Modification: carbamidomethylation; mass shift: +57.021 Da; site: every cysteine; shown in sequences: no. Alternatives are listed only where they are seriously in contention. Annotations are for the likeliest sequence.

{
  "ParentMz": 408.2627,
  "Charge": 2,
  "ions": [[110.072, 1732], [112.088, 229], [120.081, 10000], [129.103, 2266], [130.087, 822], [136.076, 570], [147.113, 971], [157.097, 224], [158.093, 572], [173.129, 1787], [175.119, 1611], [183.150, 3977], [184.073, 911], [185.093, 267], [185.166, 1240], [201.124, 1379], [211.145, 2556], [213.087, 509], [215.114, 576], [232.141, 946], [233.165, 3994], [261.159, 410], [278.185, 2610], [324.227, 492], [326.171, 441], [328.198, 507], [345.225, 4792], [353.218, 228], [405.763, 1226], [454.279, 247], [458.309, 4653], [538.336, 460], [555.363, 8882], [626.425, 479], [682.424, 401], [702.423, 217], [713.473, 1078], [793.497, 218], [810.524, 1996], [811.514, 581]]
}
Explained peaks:
175.119  y1
232.141  y2
345.225  y3
458.309  y4
555.363  y5
278.185  y5(2+)
261.159  b2
158.093  y1-17
215.114  y2-17
328.198  y3-17
538.336  y5-17
233.165  a2
183.150  internal PI-28
211.145  internal PI
324.227  internal PIL
112.088  immonium R-17
120.081  immonium F
Matches:
1. LFPILGR (0.65)
2. LFPLIGR (0.35)
Mass alone cannot separate the I and L versions.

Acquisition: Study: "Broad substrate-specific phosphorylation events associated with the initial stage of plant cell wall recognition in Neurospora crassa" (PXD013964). Biological source: Neurospora crassa. Digestion of the proteins employed trypsin. Measured on Q Exactive.